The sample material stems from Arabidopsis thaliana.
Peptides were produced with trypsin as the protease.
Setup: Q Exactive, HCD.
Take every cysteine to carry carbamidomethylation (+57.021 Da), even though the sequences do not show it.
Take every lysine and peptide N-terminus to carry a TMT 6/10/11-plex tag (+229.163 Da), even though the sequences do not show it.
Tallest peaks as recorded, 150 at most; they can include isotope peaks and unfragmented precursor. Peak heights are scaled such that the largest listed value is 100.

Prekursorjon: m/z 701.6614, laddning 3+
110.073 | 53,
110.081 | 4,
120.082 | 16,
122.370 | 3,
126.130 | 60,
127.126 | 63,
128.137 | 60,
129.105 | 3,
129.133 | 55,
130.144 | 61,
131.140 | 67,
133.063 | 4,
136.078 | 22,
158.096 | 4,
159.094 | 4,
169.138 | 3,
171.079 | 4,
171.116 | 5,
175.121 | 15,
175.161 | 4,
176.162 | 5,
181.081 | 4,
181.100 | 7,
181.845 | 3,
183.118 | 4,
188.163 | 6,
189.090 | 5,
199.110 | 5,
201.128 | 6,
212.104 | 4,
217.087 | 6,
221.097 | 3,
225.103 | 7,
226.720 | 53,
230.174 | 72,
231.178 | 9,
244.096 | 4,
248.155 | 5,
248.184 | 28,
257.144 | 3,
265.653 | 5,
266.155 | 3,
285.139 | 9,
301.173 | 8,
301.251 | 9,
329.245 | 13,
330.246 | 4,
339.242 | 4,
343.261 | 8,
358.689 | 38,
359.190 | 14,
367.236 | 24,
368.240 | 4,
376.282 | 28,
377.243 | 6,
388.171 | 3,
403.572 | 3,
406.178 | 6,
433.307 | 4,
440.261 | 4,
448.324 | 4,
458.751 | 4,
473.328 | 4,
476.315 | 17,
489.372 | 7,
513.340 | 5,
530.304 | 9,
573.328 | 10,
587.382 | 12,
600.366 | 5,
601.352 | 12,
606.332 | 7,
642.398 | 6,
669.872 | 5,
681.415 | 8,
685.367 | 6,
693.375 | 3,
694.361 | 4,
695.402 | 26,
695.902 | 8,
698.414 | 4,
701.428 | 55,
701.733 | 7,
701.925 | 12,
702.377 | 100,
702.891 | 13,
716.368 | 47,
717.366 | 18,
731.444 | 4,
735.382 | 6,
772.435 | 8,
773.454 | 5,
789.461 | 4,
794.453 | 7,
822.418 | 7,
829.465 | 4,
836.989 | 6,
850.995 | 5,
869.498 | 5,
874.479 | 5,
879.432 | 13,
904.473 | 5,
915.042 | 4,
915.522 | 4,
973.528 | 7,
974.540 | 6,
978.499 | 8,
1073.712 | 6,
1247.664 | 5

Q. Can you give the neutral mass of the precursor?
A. With 1.00728 as the proton mass, (m/z − 1.00728) × 3 = 2101.962 Da.

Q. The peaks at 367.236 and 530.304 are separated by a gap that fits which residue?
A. The difference is 163.068, which corresponds to tyrosine (Y), residue mass 163.063.

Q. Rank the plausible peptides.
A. HYADISEDQFDFHSY (firm, 99%)

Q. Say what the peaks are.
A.
imm H 110.073
imm F 120.082
reporter 126.130
reporter 127.126
reporter 128.137
reporter 129.133
reporter 130.144
reporter 131.140
imm Y 136.078
cleaved tag 230.174
cleaved tag+i 231.178
b2^2 265.653
b2^2+i 266.155
b3^2 301.173
a1 339.242
b4^2 358.689
b4^2+i 359.190
b1 367.236
b1+i 368.240
y3-18 388.171
y3 406.178
b6^2 458.751
b2 530.304
b3 601.352
b4 716.368
b4+i 717.366
b5 829.465

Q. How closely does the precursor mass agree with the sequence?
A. Using the theoretical m/z of 701.6480, one obtains an error of +19.2 ppm.

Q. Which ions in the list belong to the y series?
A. y3.